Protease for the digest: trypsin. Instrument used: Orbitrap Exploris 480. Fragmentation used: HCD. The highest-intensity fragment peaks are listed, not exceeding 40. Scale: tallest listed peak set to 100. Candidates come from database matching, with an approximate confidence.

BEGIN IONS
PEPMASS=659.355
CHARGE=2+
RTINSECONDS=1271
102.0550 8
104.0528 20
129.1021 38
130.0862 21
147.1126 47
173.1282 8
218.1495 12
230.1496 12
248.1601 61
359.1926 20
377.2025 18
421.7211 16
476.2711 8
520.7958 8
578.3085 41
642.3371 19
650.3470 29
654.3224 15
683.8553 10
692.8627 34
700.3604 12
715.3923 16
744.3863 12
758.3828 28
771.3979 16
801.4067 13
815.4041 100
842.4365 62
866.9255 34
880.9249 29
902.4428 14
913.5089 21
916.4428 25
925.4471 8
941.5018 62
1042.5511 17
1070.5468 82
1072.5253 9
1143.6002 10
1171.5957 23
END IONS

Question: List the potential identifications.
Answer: SIRDVEAAVETK
Match probability: 0.99

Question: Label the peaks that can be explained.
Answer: 102.06 [Imm-E]; 129.10 [y1-H2O]; 130.09 [y1-NH3]; 147.11 [y1]; 173.13 [a2]; 230.15 [y2-H2O]; 248.16 [y2]; 359.19 [y3-H2O]; 377.20 [y3]; 421.72 [b8²⁺]; 476.27 [y4]; 650.35 [p-H2O²⁺]; 700.36 [b6]; 771.40 [b7]; 842.44 [b8]; 913.51 [a9]; 941.50 [b9]; 1042.55 [a10]; 1070.55 [b10]; 1143.60 [a11]; 1171.60 [b11]

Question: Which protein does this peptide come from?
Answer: Uncharacterized protein (Amuc_0574, B2UPD4), residues 66 to 77.

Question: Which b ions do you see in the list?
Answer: b6, b7, b8, b9, b10 and b11.

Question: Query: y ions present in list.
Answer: y1, y2, y3 and y4.

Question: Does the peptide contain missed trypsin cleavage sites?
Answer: Yes: after R3 (1 in all).